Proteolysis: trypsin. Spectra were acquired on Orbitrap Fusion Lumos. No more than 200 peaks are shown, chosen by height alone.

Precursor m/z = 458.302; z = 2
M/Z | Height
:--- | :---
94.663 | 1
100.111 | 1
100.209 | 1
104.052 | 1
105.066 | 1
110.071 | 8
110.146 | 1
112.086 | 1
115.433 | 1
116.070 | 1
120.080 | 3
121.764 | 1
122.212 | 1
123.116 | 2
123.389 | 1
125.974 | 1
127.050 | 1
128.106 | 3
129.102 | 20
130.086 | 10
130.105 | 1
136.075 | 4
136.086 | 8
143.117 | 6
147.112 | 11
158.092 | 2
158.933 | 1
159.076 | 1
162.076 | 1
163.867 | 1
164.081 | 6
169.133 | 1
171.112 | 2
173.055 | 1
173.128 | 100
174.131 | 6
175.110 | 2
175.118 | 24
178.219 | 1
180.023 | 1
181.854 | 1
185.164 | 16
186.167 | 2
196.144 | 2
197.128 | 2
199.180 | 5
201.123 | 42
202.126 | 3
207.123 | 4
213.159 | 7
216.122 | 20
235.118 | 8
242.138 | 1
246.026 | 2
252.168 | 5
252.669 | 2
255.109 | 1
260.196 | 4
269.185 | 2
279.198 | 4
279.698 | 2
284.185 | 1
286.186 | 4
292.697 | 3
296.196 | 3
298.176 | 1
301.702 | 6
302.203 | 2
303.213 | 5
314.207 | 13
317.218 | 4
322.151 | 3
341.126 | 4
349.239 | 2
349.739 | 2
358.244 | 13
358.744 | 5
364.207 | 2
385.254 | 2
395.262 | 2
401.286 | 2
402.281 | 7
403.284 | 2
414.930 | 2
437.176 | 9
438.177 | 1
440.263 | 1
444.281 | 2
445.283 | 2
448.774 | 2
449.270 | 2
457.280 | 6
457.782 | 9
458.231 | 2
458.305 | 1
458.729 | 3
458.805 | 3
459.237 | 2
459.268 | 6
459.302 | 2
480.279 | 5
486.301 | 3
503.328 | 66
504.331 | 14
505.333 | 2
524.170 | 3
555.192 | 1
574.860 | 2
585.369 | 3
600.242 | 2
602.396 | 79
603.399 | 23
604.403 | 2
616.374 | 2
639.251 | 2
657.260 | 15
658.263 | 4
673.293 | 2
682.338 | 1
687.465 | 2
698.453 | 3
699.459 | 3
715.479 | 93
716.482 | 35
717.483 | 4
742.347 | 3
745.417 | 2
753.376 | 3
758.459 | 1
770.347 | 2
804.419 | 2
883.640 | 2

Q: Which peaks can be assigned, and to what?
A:
y1: 175.118
y2: 303.213
y3: 402.281
y4: 503.328
y4^2+: 252.168
y5: 602.396
y5^2+: 301.702
y6: 715.479
y6^2+: 358.244
b2: 201.123
b3: 314.207
y1-17: 158.092
y2-17: 286.186
y3-17: 385.254
y4-17: 486.301
y5-17: 585.369
y5-18^2+: 292.697
y6-17: 698.453
y6-18^2+: 349.239
b3-18: 296.196
b4-18: 395.262
a2: 173.128
parent^2+: 458.305
internal-IV-28: 185.164
internal-IV: 213.159
immonium R-17: 112.086
a2 iso1: 174.131
internal-IV-28 iso1: 186.167
b2 iso1: 202.126
y4^2+ iso1: 252.669
y5^2+ iso1: 302.203
y6^2+ iso1: 358.744
y3 iso1: 403.284
y4 iso1: 504.331
y4 iso2: 505.333
y5 iso1: 603.399
y5 iso2: 604.403
y6 iso1: 716.482
y6 iso2: 717.483

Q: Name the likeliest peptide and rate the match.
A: SIIVTVKR
Reliability: firm
Other candidates: none

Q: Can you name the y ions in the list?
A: y1, y2, y3, y4, y5 and y6.

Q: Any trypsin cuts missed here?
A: 1 missed: after K7.